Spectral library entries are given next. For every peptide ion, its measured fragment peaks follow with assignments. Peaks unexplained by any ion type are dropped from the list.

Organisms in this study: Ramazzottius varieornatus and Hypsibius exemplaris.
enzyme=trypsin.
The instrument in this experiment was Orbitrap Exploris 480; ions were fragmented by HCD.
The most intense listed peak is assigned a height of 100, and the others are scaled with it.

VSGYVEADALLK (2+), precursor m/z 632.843
136.0757 75 imm. Y,
147.1124 15 y1,
159.1129 54 a2,
169.0973 8 b2-H2O,
187.1075 47 b2,
193.0975 31 int GY-CO,
201.1250 4 int VE-CO,
221.0931 12 int GY,
226.1192 48 b3-H2O,
229.1177 6 int VE,
235.1446 10 int YV-CO,
244.1295 23 b3,
258.1091 5 int ADA,
260.1974 17 y2,
263.1385 6 int YV,
300.1558 4 int VEA,
308.1238 29 int SGY,
320.1618 5 int GYV,
371.1949 4 int ADAL,
373.2800 12 y3,
379.1982 52 a4,
387.1511 9 int EADA,
407.1934 26 b4,
429.7516 4 y8++,
444.3182 18 y4,
559.3461 13 y5,
630.3826 41 y6,
741.4095 10 y7-H2O,
759.4258 93 y7,
858.4946 100 y8,
1021.5576 20 y9,
1078.5778 70 y10,
1147.6069 7 y11-H2O,
1165.6075 55 y11
Match confidence: 99%

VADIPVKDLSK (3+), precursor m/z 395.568
129.1023 18 y1-H2O,
130.0862 7 y1-NH3,
143.1179 31 a2,
147.1126 11 y1,
159.0767 5 int AD-CO,
169.1335 12 int PV-CO,
171.1129 19 b2,
187.0721 9 int AD,
197.1286 8 int PV,
201.1236 36 int LS,
229.1182 4 int DI,
234.1448 7 y2,
286.1404 6 b3,
300.1545 4 int ADI,
325.2239 5 int PVK,
347.2303 8 y3,
384.7364 8 y7-H2O++,
393.7400 94 y7++,
444.2418 2 y4-H2O,
450.2824 16 y8++,
462.2526 11 y4,
507.7961 6 y9++,
543.3134 23 y10++,
553.3372 10 int PVKDL,
572.3410 2 y5-H2O,
590.3533 18 y5,
640.3691 9 int PVKDLS,
689.4216 15 y6,
768.4623 7 y7-H2O,
786.4725 100 y7,
899.5579 4 y8
Match confidence: 99%